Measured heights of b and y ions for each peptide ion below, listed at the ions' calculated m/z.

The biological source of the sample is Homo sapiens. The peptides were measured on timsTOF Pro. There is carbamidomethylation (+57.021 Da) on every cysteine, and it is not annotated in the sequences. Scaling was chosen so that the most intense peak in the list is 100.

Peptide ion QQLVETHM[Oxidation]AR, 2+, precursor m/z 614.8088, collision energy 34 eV
257.12 60 = b2+
393.19 93 = y3+
469.28 49 = b4+
530.25 100 = y4+
631.30 49 = y5+
760.34 33 = y6+
859.41 30 = y7+
972.49 41 = y8+

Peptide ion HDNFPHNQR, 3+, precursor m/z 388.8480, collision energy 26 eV
253.09 56 = b2+
303.18 54 = y2+
326.17 50 = y5++
367.14 24 = b3+
417.22 100 = y3+
514.20 75 = b4+
554.28 73 = y4+
611.26 12 = b5+
651.33 60 = y5+
798.40 13 = y6+

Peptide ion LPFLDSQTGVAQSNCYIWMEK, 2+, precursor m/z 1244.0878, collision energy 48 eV
407.20 27 = y3+
471.30 39 = b4+
593.28 100 = y4+
673.36 51 = b6+
706.36 47 = y5+
801.41 43 = b7+
902.46 41 = b8+
1058.55 45 = b10+
1358.59 56 = y10+
1429.62 74 = y11+

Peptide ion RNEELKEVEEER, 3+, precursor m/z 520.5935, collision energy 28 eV
265.12 43 = b4++
304.16 28 = y2+
400.19 20 = b3+
433.20 64 = y3+
450.23 72 = b7++
459.73 50 = y7++
499.77 37 = b8++
516.27 48 = y8++
529.24 96 = b4+
562.25 88 = y4+
564.29 19 = b9++
580.79 36 = y9++
628.81 19 = b10++
642.32 100 = b5+
645.31 20 = y10++
661.32 62 = y5+
702.34 20 = y11++
770.42 30 = b6+
790.36 77 = y6+
899.46 23 = b7+
918.45 19 = y7+
1031.54 24 = y8+

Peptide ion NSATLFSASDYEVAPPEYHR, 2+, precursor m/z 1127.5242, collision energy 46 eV
273.12 36 = b3+
312.18 28 = y2+
374.17 21 = b4+
475.24 12 = y3+
487.25 32 = b5+
604.28 17 = y4+
634.32 30 = b6+
701.34 16 = y5+
721.35 21 = b7+
792.39 30 = b8+
798.39 100 = y6+
869.43 30 = y7+
879.42 20 = b9+
968.49 5 = y8+
994.45 4 = b10+
1097.54 18 = y9+
1157.51 22 = b11+
1260.60 5 = y10+
1286.55 4 = b12+
1375.63 9 = y11+
1385.62 17 = b13+
1456.66 18 = b14+
1462.66 17 = y12+
1533.70 17 = y13+

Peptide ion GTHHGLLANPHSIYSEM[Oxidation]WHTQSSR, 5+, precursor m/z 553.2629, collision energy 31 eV
262.15 55 = y2+
296.14 56 = b3+
349.18 41 = y3+
358.18 29 = y6++
358.70 11 = b7++
433.19 35 = b4+
451.22 38 = y7++
451.24 47 = b9++
477.24 39 = y4+
490.22 61 = b5+
568.29 35 = b11++
578.29 100 = y5+
603.30 98 = b6+
611.81 37 = b12++
632.77 36 = y10++
714.30 30 = y11++
715.35 81 = y6+
716.38 53 = b7+
749.88 23 = b14++
787.42 7 = b8+
814.36 41 = y13++
901.43 15 = y7+
901.46 7 = b9+
931.42 31 = y15++
931.44 7 = b17++
1264.54 13 = y10+

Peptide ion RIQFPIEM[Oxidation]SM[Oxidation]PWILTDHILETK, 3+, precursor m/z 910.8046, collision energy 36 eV
377.20 31 = y3+
378.23 39 = b6++
398.25 35 = b3+
490.29 42 = y4+
516.27 47 = b8++
535.30 35 = y9++
545.32 100 = b4+
559.79 50 = b9++
603.37 32 = y5+
633.30 45 = b10++
681.83 44 = b11++
733.41 43 = y12++
740.43 14 = y6+
755.46 33 = b6+
774.87 40 = b12++
831.41 27 = b13++
855.46 33 = y7+
884.50 28 = b7+
887.95 24 = b14++
923.96 27 = y15++
938.48 40 = b15++
956.50 29 = y8+
988.48 36 = y16++
1031.53 28 = b8+
1069.59 38 = y9+
1118.57 23 = b9+
1167.08 12 = y19++
1177.61 44 = b19++
1182.67 23 = y10+
1242.13 57 = b20++
1265.60 27 = b10+
1292.65 15 = b21++
1465.80 8 = y12+

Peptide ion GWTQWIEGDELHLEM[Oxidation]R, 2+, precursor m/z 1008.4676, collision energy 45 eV
244.11 50 = b2+
322.15 100 = y2+
345.16 40 = b3+
451.20 51 = y3+
473.21 66 = b4+
564.28 39 = y4+
659.29 18 = b5+
701.34 52 = y5+
772.38 40 = b6+
814.42 44 = y6+
901.42 37 = b7+
943.47 42 = y7+
1058.49 21 = y8+
1115.52 35 = y9+
1244.56 9 = y10+
1315.60 30 = b11+
1357.64 19 = y11+

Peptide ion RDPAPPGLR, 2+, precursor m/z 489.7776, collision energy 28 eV
272.14 22 = b2+
288.20 16 = y2+
345.22 17 = y3+
369.19 9 = b3+
440.23 39 = b4+
442.28 11 = y4+
537.28 8 = b5+
539.33 17 = y5+
610.37 18 = y6+
634.33 2 = b6+
691.35 18 = b7+
707.42 100 = y7+
804.44 14 = b8+
822.45 2 = y8+

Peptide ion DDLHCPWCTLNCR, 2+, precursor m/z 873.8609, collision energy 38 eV
335.15 43 = y2+
344.15 58 = b3+
449.19 57 = y3+
481.20 100 = b4+
562.28 41 = y4+
641.23 92 = b5+
663.32 41 = y5+
738.29 9 = b6+
823.35 9 = y6+
924.37 28 = b7+
1009.43 28 = y7+
1084.40 40 = b8+
1106.49 83 = y8+
1266.52 33 = y9+
1298.53 36 = b10+

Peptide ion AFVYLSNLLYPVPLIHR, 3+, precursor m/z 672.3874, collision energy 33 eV
219.11 37 = b2+
318.18 80 = b3+
425.26 78 = y3+
538.35 27 = y4+
594.33 23 = b5+
635.40 49 = y5+
681.36 53 = b6+
711.42 43 = y12++
734.47 14 = y6+
795.40 11 = b7+
831.52 100 = y7+
994.58 14 = y8+
1107.67 31 = y9+
1220.75 29 = y10+
1421.83 56 = y12+